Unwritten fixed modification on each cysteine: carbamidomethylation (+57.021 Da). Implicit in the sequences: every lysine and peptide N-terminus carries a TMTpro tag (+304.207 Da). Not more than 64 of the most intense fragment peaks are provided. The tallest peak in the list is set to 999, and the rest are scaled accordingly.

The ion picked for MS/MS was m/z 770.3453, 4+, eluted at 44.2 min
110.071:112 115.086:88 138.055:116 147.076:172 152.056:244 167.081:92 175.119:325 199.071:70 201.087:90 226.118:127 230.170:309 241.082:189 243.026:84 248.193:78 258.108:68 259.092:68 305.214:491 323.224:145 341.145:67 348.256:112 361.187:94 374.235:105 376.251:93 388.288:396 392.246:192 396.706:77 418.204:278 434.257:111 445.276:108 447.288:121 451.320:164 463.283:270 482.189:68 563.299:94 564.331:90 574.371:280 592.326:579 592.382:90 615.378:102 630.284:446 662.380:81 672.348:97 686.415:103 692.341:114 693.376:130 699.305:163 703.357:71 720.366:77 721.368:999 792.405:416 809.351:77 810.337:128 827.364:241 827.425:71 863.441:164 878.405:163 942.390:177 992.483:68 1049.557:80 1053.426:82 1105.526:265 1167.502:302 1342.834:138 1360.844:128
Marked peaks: y1 175.119, y3 418.204, y5 630.284, b1 392.246, b2 463.283, b3 592.326, b4 721.368, b5 792.405, b6 863.441, b7 992.483, b10++ 827.425, y6-H3PO4 699.305, y7-H3PO4 827.364, y8-H3PO4 942.390, y10-H3PO4 1167.502, b2-H2O 445.276, b4-H2O 703.357, a3 564.331, a4 693.376, internal AE 201.087, internal PQ 226.118, internal EE-H2O 241.082, internal EE 259.092, internal PQD 341.145, internal NDK 662.380, whole tag 305.214
Leading candidate: SAEEAAENDKCPQDQS[Phospho]PDNER
Confidence: very strong
Next best: none found
Elemental formula: C108[13C]14H195N32[15N]4O52PS
Precursor error: -0.3 ppm
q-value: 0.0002
Protein's organism: Mus musculus
Residues whose order the peaks leave open: N8-K10, C11-S16, P17-D18, N19-E20

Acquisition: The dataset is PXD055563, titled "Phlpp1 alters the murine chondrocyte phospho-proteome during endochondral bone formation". The sample originates from Mus musculus. The sample: material: chondrocytes; extract: phosphopeptide enriched (Fe-NTA); fraction: 03. Cleaved with trypsin. MS instrument: Orbitrap Fusion Lumos.